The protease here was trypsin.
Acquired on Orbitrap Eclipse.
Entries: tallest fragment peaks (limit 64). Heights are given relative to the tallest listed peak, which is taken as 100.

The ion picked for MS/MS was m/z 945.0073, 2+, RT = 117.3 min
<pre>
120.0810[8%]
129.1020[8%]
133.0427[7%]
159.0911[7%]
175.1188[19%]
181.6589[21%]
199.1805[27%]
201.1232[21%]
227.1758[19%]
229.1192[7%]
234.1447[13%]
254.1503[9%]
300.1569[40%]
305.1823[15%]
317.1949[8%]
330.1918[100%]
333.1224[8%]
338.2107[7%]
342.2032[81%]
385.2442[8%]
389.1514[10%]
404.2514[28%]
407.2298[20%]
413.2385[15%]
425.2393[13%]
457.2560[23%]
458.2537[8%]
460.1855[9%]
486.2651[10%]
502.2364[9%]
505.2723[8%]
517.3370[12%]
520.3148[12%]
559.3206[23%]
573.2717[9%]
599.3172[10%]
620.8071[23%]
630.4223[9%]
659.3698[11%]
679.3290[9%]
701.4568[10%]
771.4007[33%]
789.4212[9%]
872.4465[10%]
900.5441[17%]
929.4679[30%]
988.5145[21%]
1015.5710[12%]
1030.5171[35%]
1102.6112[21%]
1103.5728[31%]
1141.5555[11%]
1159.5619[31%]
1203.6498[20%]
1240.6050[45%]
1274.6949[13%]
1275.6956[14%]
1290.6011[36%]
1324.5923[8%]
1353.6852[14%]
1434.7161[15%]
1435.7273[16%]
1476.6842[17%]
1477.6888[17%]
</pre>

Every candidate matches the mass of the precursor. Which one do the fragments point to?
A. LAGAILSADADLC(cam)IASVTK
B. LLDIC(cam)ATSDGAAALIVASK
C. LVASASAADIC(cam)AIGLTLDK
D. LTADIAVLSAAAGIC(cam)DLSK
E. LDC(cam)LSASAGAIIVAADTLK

LLDIC(cam)ATSDGAAALIVASK, labeled B. b and y ions matched: 0 for A, 14 for B, 0 for C, 1 for D and 3 for E.

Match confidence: 99%
Labelled peaks: 234.1447: y2+; 305.1823: y3+; 404.2514: y4+; 517.3370: y5+; 630.4223: y6+; 701.4568: y7+; 900.5441: y10+; 1015.5710: y11+; 1102.6112: y12+; 1203.6498: y13+; 1274.6949: y14+; 1434.7161: y15+; 227.1758: b2+; 342.2032: b3+; 129.1020: y1-H2O+; 199.1805: a2+; 333.1224: C(cam)AT internal; 389.1514: DIC(cam) internal; 460.1855: DIC(cam)A internal; 502.2364: LDIC(cam) internal; 133.0427: immonium C(cam); 1275.6956: y14+ 13C; 1435.7273: y15+ 13C